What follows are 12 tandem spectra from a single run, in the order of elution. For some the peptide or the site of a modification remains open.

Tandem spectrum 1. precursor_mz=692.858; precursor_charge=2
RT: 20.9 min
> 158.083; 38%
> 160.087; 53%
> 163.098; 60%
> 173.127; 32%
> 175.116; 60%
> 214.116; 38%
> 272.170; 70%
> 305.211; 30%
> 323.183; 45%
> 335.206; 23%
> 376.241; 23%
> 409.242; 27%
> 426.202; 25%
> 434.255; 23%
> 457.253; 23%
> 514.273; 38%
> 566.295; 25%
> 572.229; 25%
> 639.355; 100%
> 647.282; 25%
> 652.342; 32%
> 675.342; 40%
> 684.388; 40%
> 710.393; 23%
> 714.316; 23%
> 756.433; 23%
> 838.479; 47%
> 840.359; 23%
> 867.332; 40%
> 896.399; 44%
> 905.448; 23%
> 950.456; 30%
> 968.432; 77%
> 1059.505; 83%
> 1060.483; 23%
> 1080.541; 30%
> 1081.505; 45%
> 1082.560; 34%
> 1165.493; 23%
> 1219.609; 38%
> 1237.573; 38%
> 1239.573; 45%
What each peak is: none
Best match: unassigned

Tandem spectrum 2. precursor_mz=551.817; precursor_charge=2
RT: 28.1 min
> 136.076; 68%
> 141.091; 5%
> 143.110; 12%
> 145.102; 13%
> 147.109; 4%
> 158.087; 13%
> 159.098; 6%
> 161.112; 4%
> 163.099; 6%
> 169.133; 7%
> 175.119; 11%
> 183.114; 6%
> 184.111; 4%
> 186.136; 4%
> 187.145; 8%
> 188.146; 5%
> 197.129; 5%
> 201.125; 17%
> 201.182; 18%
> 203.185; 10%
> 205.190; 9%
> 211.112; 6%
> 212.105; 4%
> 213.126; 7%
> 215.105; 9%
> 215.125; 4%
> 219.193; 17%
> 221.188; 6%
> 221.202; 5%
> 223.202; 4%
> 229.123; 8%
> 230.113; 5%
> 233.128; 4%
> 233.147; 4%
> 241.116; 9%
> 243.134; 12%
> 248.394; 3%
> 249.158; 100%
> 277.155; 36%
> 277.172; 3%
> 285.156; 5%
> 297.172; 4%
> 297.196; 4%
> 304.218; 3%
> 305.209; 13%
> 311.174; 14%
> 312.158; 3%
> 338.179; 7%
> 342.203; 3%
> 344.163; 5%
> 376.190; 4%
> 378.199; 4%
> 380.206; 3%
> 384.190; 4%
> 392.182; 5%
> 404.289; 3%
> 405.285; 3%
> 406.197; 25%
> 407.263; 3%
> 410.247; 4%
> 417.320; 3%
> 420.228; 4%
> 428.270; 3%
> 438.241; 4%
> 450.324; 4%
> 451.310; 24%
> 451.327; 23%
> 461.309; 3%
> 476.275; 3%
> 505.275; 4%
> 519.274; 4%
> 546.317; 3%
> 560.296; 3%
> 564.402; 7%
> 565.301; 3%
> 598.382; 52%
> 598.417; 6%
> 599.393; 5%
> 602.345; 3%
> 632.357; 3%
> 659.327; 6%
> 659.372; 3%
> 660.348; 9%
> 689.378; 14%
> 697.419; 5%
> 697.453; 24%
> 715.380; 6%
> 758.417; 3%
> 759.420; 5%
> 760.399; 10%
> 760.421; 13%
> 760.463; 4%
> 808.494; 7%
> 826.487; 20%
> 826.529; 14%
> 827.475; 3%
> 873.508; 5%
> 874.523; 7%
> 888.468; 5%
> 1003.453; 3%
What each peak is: none
Best match: no confident match

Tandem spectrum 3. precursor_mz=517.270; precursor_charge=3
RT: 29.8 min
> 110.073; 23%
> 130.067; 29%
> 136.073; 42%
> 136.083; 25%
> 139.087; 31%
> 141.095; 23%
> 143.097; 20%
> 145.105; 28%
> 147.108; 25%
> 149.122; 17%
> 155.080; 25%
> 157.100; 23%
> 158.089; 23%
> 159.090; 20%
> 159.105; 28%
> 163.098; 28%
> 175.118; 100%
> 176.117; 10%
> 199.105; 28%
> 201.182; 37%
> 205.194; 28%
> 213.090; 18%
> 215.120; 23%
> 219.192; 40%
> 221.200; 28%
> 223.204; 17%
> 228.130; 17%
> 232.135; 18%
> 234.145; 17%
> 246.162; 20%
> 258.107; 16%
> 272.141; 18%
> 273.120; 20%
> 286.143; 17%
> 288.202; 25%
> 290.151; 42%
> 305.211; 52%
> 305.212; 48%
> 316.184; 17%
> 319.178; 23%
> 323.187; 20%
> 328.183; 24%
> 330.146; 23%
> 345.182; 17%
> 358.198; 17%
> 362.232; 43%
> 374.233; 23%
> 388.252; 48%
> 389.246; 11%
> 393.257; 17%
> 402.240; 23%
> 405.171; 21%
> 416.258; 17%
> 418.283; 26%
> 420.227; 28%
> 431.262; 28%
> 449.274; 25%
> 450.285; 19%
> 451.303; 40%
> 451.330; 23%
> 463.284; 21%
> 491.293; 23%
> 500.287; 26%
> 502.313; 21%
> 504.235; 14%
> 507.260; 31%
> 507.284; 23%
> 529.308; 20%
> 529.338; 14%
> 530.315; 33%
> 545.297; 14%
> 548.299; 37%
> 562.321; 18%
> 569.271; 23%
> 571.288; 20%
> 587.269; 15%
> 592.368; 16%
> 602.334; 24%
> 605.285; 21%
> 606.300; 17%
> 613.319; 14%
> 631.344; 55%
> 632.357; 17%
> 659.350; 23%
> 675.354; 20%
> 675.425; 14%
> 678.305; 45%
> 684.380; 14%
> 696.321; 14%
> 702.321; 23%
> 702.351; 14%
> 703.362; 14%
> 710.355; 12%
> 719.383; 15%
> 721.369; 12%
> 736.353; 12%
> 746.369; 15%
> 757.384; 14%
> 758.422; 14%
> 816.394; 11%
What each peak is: none
Best match: no confident match

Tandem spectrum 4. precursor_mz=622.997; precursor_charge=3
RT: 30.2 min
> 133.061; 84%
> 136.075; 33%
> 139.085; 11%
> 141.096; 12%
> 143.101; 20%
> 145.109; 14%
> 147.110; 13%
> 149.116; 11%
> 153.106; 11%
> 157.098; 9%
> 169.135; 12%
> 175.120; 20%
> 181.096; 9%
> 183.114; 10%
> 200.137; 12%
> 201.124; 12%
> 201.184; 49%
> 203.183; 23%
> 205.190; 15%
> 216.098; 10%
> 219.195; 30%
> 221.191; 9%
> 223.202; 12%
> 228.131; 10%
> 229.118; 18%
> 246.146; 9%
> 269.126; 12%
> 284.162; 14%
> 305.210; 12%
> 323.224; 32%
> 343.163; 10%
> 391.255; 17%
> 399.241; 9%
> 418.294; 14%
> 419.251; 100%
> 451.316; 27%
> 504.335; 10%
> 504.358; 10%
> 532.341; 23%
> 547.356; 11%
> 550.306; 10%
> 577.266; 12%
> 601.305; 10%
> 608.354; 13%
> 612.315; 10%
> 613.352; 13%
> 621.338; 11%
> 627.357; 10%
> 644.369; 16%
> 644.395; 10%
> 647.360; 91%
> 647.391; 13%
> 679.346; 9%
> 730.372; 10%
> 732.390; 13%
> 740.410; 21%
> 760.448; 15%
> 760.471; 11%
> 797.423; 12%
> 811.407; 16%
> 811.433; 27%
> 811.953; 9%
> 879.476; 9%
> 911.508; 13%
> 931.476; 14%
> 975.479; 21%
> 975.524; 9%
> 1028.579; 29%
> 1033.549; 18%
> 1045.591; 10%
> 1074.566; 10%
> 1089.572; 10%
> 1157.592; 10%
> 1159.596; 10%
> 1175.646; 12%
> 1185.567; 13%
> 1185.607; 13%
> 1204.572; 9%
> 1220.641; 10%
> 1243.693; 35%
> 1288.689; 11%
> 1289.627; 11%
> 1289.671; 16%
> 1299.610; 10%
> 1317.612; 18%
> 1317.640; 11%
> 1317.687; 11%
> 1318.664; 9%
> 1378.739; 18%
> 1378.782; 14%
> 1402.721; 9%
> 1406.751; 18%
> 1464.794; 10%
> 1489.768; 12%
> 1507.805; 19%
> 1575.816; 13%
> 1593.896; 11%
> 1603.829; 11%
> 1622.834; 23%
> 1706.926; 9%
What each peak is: none
Best match: unknown

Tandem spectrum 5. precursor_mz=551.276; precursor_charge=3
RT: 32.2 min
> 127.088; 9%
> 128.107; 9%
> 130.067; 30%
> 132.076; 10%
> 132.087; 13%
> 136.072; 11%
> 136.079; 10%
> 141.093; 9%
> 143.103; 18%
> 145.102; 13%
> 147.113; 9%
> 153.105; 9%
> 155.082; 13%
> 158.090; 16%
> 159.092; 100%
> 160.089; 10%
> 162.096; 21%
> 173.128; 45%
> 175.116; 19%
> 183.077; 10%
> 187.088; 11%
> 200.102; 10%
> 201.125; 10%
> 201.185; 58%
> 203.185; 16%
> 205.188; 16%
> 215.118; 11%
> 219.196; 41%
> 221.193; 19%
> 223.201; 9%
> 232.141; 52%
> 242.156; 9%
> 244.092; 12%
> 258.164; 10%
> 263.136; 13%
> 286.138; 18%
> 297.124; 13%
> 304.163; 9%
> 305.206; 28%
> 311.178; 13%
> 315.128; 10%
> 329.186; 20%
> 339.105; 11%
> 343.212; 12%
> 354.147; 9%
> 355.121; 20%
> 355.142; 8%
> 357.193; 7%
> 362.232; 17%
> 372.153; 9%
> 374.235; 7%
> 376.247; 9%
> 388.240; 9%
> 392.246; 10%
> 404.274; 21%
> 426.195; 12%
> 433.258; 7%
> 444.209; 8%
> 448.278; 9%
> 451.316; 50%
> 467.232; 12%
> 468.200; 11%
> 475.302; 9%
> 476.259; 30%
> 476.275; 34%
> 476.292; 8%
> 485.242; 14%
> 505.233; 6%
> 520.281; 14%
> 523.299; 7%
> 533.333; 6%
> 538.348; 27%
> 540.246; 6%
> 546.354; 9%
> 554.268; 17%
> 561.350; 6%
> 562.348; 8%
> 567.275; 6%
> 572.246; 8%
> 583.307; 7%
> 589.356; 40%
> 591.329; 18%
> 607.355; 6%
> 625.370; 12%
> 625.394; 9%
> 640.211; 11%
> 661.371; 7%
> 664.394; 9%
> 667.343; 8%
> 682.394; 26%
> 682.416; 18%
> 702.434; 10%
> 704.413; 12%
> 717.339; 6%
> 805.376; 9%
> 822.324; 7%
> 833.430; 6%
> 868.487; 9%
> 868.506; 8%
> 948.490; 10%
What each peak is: none
Best match: no peptide assigned

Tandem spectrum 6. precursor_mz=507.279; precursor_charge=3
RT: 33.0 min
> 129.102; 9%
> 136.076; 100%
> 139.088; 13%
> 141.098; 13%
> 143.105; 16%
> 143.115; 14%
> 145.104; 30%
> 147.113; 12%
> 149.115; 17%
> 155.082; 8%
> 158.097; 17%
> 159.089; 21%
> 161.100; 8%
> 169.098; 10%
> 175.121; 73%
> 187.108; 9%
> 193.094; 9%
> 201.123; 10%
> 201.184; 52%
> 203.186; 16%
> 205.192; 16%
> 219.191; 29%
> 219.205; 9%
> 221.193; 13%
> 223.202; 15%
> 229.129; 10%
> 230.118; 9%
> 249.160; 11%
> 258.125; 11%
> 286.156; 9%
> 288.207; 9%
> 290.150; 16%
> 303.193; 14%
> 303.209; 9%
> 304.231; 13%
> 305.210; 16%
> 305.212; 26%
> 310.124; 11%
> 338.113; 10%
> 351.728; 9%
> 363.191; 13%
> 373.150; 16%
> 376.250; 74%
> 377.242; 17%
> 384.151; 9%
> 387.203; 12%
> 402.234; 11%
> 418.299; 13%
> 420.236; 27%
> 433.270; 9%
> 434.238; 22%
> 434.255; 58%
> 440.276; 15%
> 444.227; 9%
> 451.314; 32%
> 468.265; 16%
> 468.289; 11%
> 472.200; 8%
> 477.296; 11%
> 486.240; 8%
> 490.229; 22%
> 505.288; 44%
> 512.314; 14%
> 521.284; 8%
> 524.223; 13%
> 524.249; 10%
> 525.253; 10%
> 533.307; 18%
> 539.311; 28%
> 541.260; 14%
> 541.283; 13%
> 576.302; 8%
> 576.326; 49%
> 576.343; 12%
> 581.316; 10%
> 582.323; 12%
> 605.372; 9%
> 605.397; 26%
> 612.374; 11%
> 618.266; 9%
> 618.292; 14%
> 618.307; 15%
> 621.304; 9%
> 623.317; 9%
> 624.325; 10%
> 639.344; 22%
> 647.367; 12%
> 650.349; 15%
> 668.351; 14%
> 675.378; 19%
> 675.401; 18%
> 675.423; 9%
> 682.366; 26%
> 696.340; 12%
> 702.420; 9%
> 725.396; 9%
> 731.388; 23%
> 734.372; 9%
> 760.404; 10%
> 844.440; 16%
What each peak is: none
Best match: not identified

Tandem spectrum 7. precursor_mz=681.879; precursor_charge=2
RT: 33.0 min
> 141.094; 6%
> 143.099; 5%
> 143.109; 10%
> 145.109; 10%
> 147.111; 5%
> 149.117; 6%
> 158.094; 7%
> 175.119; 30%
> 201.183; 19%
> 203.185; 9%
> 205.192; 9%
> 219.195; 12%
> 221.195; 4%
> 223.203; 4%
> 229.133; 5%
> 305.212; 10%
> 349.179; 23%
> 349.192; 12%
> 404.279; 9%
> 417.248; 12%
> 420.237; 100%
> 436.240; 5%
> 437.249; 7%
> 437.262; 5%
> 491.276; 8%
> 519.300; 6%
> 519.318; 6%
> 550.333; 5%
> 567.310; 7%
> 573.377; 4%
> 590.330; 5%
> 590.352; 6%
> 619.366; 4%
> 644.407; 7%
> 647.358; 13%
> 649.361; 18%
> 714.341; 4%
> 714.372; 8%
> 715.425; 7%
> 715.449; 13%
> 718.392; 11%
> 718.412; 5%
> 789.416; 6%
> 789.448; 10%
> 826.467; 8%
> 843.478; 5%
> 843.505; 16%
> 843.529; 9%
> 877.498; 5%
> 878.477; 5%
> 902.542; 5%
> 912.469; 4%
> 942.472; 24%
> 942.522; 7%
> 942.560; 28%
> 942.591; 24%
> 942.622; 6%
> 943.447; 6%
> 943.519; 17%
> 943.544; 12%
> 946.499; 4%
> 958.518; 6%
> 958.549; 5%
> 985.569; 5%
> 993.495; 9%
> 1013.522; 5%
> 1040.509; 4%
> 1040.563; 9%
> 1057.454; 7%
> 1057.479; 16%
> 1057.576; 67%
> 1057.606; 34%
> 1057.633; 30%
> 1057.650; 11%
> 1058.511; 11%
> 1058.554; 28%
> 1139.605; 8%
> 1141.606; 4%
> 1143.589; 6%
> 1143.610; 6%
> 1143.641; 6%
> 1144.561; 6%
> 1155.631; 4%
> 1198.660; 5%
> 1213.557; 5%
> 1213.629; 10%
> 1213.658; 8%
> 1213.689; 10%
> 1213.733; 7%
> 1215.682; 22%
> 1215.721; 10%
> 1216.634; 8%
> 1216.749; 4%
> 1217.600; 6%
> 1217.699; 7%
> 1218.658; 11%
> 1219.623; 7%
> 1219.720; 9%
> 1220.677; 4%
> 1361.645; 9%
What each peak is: none
Best match: not identified

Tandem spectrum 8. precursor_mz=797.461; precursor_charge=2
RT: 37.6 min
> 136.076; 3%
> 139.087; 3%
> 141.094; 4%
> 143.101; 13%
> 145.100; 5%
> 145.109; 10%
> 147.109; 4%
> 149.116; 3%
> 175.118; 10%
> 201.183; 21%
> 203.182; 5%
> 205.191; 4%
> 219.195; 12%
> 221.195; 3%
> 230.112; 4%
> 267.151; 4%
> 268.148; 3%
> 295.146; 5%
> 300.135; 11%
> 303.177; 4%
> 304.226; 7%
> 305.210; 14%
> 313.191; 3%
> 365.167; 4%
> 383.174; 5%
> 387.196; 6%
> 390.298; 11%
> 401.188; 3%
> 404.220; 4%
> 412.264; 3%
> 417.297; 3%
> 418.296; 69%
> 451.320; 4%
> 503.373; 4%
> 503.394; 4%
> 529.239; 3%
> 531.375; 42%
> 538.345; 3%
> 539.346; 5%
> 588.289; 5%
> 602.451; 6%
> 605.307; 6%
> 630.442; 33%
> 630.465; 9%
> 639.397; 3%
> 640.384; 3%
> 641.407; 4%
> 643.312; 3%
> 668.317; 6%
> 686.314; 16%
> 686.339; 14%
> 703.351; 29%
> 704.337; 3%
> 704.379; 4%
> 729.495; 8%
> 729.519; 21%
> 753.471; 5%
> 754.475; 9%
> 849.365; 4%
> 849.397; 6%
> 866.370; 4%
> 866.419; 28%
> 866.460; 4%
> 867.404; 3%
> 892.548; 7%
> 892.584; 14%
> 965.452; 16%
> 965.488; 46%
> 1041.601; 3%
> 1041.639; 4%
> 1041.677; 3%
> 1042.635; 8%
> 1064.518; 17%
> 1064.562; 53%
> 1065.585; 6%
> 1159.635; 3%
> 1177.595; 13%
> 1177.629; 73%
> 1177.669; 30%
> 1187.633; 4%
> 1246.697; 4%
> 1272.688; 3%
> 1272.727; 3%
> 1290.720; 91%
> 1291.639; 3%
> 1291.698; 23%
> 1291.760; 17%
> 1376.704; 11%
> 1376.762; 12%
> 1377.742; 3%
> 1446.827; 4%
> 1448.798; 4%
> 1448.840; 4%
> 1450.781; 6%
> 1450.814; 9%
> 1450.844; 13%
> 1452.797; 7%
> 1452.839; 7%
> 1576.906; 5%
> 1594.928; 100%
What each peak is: none
Best match: no confident match

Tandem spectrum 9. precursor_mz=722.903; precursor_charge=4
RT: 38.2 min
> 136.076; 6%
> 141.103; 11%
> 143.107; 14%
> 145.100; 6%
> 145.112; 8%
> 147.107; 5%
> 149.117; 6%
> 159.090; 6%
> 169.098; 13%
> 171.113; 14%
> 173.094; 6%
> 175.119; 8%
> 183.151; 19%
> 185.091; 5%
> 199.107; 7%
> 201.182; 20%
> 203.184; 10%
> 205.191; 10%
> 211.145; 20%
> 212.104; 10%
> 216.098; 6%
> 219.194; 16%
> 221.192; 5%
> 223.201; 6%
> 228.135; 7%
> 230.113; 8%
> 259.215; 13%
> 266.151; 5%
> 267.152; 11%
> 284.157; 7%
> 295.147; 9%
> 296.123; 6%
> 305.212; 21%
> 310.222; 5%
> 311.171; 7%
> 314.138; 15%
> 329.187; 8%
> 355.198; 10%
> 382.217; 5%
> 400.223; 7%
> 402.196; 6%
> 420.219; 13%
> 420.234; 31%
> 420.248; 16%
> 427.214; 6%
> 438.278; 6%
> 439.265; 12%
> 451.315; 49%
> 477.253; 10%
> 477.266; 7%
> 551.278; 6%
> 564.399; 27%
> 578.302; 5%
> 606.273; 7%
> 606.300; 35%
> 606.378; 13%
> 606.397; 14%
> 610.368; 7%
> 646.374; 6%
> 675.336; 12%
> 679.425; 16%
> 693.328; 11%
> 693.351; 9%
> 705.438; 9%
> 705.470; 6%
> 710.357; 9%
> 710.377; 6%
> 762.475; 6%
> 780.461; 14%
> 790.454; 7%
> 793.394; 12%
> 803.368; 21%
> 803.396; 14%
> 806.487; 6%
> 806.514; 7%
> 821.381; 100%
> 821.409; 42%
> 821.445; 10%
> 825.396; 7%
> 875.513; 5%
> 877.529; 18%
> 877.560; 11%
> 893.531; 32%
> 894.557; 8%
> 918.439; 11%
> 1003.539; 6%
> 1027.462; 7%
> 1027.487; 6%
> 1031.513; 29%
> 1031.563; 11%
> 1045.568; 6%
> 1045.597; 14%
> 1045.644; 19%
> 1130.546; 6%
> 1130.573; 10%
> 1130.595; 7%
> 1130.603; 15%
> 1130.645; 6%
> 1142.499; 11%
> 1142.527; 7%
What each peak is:
* 451.315 = y1
* 564.399 = y2
* 679.425 = y3
* 877.529 = y5
* 439.265 = y5²⁺
* 305.212 = intact tag
Best match: (+304.21)-NGESQPLVQTAVTTIPAPTDLK(+304.21)
Confidence: 60%
Close rivals: other - 40%

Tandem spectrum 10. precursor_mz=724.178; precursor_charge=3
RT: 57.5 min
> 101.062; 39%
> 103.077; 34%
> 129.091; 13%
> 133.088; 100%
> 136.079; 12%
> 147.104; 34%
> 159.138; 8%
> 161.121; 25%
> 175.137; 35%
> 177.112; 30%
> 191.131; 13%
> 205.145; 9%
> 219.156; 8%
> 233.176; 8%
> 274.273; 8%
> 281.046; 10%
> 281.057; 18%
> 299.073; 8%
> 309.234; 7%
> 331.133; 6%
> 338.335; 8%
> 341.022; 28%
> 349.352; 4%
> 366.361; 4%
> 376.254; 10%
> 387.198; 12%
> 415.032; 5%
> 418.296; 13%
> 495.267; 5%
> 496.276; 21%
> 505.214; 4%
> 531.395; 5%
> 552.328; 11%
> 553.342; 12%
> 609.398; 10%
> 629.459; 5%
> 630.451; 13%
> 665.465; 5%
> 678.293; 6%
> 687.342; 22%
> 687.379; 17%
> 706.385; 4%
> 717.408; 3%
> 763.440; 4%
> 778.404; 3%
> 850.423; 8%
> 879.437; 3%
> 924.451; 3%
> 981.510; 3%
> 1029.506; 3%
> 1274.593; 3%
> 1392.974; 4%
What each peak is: none
Best match: no peptide assigned

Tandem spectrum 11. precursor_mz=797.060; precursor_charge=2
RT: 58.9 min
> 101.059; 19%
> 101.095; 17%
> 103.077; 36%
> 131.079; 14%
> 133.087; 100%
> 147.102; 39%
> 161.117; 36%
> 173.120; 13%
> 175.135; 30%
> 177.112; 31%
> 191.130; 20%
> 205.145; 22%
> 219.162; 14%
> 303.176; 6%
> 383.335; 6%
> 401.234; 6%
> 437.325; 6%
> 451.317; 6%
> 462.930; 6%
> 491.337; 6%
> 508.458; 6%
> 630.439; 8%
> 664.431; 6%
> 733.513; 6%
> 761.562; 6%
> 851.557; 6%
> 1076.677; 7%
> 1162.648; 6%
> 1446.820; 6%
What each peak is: none
Best match: no reliable match

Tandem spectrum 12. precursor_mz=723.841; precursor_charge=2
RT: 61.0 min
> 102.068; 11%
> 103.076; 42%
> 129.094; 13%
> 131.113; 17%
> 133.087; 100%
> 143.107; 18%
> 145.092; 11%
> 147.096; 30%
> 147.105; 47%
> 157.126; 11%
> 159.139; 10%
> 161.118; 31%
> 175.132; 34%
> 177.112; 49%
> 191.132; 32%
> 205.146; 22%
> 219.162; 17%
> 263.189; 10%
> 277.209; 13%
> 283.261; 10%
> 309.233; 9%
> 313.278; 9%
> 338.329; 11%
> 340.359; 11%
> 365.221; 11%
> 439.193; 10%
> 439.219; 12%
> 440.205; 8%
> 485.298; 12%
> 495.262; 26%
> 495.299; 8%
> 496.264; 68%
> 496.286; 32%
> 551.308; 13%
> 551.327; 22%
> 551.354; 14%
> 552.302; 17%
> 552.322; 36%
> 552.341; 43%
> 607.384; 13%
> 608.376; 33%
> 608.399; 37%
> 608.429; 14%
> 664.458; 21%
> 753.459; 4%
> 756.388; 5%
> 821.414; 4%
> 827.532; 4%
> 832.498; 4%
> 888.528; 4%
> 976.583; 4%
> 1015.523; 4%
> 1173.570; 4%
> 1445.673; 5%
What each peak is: none
Best match: no peptide assigned

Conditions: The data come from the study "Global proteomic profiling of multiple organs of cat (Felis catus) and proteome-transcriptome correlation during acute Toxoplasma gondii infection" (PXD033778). In terms of species, the sample is from Felis catus. Conditions of this sample: time: 7 days post-infection. Cleavage enzyme: trypsin. The experiment used TripleTOF 5600 as its mass spectrometer.